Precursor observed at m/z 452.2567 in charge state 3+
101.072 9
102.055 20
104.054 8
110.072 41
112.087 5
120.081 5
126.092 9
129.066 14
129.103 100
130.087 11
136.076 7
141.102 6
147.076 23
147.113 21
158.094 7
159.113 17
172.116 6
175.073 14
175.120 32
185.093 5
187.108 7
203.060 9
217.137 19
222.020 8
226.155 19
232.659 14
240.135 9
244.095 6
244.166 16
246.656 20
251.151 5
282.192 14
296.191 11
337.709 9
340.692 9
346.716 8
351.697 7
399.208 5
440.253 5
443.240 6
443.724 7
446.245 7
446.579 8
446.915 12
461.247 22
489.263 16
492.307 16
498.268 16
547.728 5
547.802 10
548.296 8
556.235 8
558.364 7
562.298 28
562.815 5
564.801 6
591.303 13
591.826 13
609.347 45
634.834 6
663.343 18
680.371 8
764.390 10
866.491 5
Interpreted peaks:
101.072	imm. Q
110.072	imm. H
112.087	imm. R-NH3
158.094	y1-NH3
175.120	y1
246.656	b4^2
296.191	b5^2
337.709	b6-H2O^2
346.716	b6^2
443.240	y4-H2O
446.579	precursor-NH3^3
446.915	precursor-NH3^3 iso1
461.247	y4
492.307	b4
562.298	y5
609.347	y11^2
663.343	y6
764.390	y7
Sequence: HRVVVTTTSQAR (0.99)
Modified residues: none; Molecular formula: C56H99N21O18; Explained intensity: 35%; Residues whose order the peaks leave open: R2-V4, S9-A11

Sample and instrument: Organisms in this study: Homo sapiens and Mus musculus. The peptides come from proteins digested with trypsin. What were the spectra measured on? Q Exactive.